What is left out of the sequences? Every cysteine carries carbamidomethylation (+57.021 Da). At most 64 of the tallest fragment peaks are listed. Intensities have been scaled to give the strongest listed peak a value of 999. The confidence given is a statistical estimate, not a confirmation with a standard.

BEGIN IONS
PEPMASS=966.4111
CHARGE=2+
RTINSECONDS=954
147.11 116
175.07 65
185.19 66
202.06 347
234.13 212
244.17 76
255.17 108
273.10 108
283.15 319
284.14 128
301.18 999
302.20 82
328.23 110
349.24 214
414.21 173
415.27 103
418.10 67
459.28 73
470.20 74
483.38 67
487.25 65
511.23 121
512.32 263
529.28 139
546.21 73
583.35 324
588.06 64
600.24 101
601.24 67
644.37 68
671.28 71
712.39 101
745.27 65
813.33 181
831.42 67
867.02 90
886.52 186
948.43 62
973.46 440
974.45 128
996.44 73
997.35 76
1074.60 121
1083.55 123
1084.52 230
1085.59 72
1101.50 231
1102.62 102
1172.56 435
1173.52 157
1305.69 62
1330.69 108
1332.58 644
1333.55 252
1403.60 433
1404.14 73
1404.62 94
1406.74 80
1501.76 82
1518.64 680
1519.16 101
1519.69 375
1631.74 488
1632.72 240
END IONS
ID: NSVIDACAQCTEAYDSK
How sure: 99%
Calculated mass: 1930.8037 Da
Precursor mass error: +2.0 ppm
Explained intensity: 74%
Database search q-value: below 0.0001
Annotation: y1 = 147.11; b2-NH3 = 185.19; b2 = 202.06; y2 = 234.13; a3 = 273.10; b3-H2O = 283.15; b3 = 301.18; y3 = 349.24; b4 = 414.21; y8^2 = 487.25; b5-H2O = 511.23; y4 or b5-NH3 = 512.32; b5 = 529.28; y5 = 583.35; b6 = 600.24; y6 = 712.39; y7 = 813.33; b8 = 831.42; y8 = 973.46; y8 iso1 = 974.45; y9-H2O = 1083.55; y9-NH3 = 1084.52; y9-NH3 iso1 = 1085.59; y9 = 1101.50; y9 iso1 = 1102.62; y10 = 1172.56; y10 iso1 = 1173.52; y11 = 1332.58; y11 iso1 = 1333.55; y12 = 1403.60; y13 = 1518.64; y14 = 1631.74; y14 iso1 = 1632.72

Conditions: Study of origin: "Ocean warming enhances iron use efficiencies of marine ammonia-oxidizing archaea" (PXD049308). The sample originates from Nitrosopumilus maritimus SCM1. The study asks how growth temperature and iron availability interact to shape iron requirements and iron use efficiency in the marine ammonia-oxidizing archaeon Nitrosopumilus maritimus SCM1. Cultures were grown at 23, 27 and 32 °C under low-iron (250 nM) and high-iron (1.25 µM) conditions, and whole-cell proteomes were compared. Conditions of this sample: strain: SCM1; material: whole cells; medium: trace metal clean medium with 1 mM ammonia. The protein sample was treated with trypsin for digestion. Acquisition instrument: Orbitrap Fusion. Fragment masses are of low resolution, good to about 0.5 m/z.